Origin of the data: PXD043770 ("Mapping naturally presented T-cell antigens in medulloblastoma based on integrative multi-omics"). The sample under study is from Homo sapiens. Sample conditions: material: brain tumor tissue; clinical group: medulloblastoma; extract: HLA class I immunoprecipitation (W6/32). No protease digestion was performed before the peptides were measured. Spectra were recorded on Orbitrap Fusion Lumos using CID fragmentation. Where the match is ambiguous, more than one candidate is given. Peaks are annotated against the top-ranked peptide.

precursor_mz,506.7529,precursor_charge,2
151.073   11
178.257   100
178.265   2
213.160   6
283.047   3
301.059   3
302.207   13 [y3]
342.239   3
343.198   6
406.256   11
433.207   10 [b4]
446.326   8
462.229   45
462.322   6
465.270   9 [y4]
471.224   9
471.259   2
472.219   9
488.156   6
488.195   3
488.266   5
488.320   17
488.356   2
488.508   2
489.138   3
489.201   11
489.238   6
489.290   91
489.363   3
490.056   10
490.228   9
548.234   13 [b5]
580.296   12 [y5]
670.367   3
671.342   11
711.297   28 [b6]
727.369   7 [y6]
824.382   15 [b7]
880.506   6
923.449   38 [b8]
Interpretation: GEVFDYLVA
Estimated confidence: 0.99
Elemental formula: C48H69N9O15
Monoisotopic mass: 1011.4913 Da
Mass error: -0.1 ppm
Explained intensity: 26%
Backbone bonds with an ion: 6 of 8
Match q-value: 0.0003
Observed mass: 1011.491 Da